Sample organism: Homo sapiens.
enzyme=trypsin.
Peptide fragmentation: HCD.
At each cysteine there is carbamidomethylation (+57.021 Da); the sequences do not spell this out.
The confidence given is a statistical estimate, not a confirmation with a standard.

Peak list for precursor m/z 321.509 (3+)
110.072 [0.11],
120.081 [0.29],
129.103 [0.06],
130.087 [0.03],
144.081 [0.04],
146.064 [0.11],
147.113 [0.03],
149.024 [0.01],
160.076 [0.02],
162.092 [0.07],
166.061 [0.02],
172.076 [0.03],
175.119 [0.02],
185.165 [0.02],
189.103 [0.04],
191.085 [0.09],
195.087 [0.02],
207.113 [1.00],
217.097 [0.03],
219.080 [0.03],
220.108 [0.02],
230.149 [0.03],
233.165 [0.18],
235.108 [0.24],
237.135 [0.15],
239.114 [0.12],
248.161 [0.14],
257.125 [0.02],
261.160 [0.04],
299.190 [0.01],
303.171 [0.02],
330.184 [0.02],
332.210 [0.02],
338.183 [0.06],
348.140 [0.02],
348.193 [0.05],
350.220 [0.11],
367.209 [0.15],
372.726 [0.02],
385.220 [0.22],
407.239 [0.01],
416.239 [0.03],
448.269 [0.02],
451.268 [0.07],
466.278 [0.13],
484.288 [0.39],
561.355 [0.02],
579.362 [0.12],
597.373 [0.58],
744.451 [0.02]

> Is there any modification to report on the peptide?
None.

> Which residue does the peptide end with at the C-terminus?
Residue: lysine (K).

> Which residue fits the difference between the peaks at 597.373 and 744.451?
It works out to 147.078, which fits phenylalanine (F) (residue mass 147.068).

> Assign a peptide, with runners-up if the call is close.
* MSFIVHTK (very strong, 99%)

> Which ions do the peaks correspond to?
110.072 -> H immonium | 120.081 -> F immonium | 129.103 -> y1-18 | 130.087 -> y1-17 | 147.113 -> y1 | 191.085 -> a2 | 207.113 -> internal-SF-28 | 217.097 -> internal-SF-18 | 219.080 -> b2 | 230.149 -> y2-18 | 233.165 -> internal-FI-28 | 235.108 -> internal-SF | 237.135 -> internal-VH | 239.114 -> internal-HT | 248.161 -> y2 | 261.160 -> internal-FI | 299.190 -> y5^2 | 330.184 -> internal-SFI-18 | 338.183 -> internal-VHT | 348.140 -> b3-18 | 348.193 -> internal-SFI | 350.220 -> internal-IVH | 367.209 -> y3-18 | 372.726 -> y6^2 | 385.220 -> y3 | 407.239 -> y7-18^2 | 416.239 -> y7^2 | 451.268 -> internal-IVHT | 466.278 -> y4-18 | 484.288 -> y4 | 579.362 -> y5-18 | 597.373 -> y5 | 744.451 -> y6

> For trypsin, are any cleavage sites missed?
Missed cleavages: none.

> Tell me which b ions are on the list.
b2.

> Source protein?
Krev interaction trapped protein 1 (KRIT1, O00522), residues 706 to 713.